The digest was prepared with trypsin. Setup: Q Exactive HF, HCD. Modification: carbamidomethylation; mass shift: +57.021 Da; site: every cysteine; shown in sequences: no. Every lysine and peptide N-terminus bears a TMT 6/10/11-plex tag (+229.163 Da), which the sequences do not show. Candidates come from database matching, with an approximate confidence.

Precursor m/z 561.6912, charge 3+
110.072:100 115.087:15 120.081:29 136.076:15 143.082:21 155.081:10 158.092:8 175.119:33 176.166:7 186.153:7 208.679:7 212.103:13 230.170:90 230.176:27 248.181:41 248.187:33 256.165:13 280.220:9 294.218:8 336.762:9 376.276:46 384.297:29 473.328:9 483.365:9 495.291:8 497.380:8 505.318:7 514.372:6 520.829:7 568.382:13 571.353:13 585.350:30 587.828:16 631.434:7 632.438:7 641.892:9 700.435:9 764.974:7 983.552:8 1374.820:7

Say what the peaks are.
158.09 [y1-NH3], 175.12 [y1], 230.17 [intact tag], 294.22 [b1(2+)], 514.37 [y4], 520.83 [b6(2+)], 585.35 [b7(2+)], 641.89 [b8(2+)], 700.44 [y6], 983.55 [y9]

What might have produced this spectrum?
KLGPEGELLIR
P(correct): 99%

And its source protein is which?
Neutral amino acid transporter B(0) (SLC1A5, Q15758), residues 247 to 257.